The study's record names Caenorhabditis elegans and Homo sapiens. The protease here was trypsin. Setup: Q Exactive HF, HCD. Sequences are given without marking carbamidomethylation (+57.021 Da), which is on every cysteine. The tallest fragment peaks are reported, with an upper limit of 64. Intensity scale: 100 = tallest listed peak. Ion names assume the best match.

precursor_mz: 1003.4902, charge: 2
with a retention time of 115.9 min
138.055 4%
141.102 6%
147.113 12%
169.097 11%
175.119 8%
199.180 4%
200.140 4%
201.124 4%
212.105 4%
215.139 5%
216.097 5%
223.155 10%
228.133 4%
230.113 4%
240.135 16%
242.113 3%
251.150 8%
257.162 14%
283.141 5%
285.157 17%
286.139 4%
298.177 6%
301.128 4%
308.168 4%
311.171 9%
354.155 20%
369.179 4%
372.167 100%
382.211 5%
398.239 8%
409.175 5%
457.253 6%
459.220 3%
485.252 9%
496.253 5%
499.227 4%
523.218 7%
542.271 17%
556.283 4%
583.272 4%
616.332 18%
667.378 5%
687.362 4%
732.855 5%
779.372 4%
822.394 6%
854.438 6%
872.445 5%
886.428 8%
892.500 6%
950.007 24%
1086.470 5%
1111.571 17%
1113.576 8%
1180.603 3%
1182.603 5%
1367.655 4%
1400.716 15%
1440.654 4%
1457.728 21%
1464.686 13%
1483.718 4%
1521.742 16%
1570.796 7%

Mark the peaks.
y1 +K 147.113; y3 +M(+15.99)D 409.175; y4 +N 523.218; y9 1086.470; y12 +PLA 1367.655; y13 +P 1464.686; y13^2 732.855; y14 +G 1521.742; y16^2 +HI 886.428; b3 +AYH 372.167; b4 +I 485.252; b5 +G 542.271; y4-CH4SO 459.220; y7-CH4SO 822.394; y14-CH4SO 1457.728; y16-CH4SO^2 854.438; b3-H2O 354.155; a4 457.253

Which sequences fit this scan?
- AYHIGPPLAAESYLNM(+15.99)DK: 99%

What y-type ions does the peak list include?
y1, y3, y4, y9, y12, y13, y14 and y16.